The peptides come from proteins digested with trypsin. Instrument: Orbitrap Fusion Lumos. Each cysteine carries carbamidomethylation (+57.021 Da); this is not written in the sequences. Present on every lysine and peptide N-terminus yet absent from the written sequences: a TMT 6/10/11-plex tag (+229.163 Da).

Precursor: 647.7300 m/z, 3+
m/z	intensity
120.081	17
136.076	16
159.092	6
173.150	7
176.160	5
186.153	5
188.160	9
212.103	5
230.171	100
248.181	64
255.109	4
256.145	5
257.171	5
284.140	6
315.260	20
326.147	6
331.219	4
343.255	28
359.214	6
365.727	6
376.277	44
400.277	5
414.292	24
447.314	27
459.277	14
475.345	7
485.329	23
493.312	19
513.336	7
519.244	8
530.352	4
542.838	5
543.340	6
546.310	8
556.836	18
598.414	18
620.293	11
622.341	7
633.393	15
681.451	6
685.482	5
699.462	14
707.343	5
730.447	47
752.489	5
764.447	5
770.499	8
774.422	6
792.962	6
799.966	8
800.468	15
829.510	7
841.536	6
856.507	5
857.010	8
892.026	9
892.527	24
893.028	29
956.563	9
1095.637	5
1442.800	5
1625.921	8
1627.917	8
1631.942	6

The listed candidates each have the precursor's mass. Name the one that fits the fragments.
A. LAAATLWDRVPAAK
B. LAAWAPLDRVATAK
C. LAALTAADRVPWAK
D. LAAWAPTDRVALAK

Option C.

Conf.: almost certain, 99%
What each peak is: y1 at 376.28; y2 at 447.31; y3 at 633.39; y4 at 730.45; y4++ at 365.73; y5 at 829.51; y6++ at 493.31; y12++ at 764.45; y13++ at 799.97; b1 at 343.26; b2 at 414.29; b3 at 485.33; b4 at 598.41; b5 at 699.46; b6 at 770.50; b7 at 841.54; b8 at 956.56; b9++ at 556.84; b5-H2O at 681.45; b6-H2O at 752.49; b9-NH3 at 1095.64; a1 at 315.26; int PW-CO at 256.15; int PW at 284.14; Imm-W at 159.09; cleaved tag at 230.17; y13++ M+1 at 800.47